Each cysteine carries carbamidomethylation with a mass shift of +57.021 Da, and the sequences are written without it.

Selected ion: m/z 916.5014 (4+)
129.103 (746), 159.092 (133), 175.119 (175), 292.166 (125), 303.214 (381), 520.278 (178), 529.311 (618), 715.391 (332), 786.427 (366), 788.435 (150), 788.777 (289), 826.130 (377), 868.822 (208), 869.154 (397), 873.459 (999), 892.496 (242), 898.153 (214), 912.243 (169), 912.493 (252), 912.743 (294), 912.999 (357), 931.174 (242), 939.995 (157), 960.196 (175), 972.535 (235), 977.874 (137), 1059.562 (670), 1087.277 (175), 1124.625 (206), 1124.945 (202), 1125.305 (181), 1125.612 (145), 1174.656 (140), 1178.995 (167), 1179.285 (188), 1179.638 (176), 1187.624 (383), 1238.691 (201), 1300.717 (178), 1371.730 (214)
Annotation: y1 +R at 175.12; y2 +K at 303.21; y4 +PE at 529.31; y5 +W at 715.39; y6 +A at 786.43; y7 +S at 873.46; y8 +V at 972.54; y9 +S at 1059.56; y10 +Q at 1187.62; y12 +AI at 1371.73; y28 3+ at 1124.63; b2 +KY at 292.17; b4 +ID at 520.28; b19 3+ at 788.44; b20 2+ +I at 1238.69; b20 3+ at 826.13; b21 3+ +Q at 868.82; parent-NH3 4+ at 912.24; immonium W at 159.09; b19 3+ isotope at 788.78; b21 3+ isotope at 869.15; parent-NH3 4+ isotope at 912.49; parent-NH3 4+ 2nd isotope at 912.74; parent-NH3 4+ 3rd isotope at 913.00
Shortlist:
1. KYIDENQDRYIKKLAKWVAIQSVSAWPEKR	very likely, 90%
Matched intensity: 69%; Cleavages seen: 13 of 29; Source protein: Cytosolic non-specific dipeptidase (CNDP2, Q96KP4); Position in protein: 9-38; Species: Homo sapiens

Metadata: Species: Homo sapiens. Spectra were acquired by HCD fragmentation.